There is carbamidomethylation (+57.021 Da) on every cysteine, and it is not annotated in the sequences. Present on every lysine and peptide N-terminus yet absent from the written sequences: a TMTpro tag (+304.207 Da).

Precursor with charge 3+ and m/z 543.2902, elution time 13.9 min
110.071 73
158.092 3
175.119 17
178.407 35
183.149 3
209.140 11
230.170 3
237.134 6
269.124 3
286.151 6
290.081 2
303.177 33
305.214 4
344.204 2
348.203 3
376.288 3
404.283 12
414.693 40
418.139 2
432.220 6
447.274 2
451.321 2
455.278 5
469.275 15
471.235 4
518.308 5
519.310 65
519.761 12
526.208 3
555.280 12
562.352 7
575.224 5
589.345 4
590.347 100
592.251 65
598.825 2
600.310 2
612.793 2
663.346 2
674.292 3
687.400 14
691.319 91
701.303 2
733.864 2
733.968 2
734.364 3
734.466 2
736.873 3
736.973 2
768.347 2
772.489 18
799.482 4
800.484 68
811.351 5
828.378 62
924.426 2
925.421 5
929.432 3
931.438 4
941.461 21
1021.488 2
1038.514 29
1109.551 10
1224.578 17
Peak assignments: [(175.119, "y1"), (303.177, "y2"), (432.220, "y3"), (592.251, "y4"), (691.319, "y5"), (828.378, "y6"), (414.693, "y6++"), (941.461, "y7"), (471.235, "y7++"), (1038.514, "y8"), (519.761, "y8++"), (1109.551, "y9"), (555.280, "y9++"), (1224.578, "y10"), (612.793, "y10++"), (404.283, "b1"), (519.310, "b2"), (590.347, "b3"), (687.400, "b4"), (800.484, "b5"), (469.275, "b6++"), (598.825, "b8++"), (663.346, "b9++"), (158.092, "y1-NH3"), (286.151, "y2-NH3"), (575.224, "y4-NH3"), (674.292, "y5-NH3"), (811.351, "y6-NH3"), (1021.488, "y8-NH3"), (376.288, "a1"), (562.352, "a3"), (772.489, "a5"), (209.140, "int. HV-CO"), (237.134, "int. HV"), (290.081, "int. CE"), (348.203, "int. PLH"), (418.139, "int. CEQ"), (447.274, "int. PLHV"), (526.208, "int. HVCE"), (110.071, "imm. H"), (305.214, "cleaved tag")]
Proposed peptide: VDAPLHVCEQR
Confidence in the match: firm, 99%
Molecular formula: C63[13C]7H115N19[15N]2O21S
Calculated monoisotopic mass: 1626.8473 Da
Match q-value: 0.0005
Organism: Homo sapiens
Cleavage: one end was not made by the enzyme
Order not fixed by the main ion series: none

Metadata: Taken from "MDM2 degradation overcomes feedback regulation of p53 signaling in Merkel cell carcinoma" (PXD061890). The biological material was derived from Homo sapiens. For digestion, trypsin was used. Measured on Orbitrap Fusion Lumos (HCD).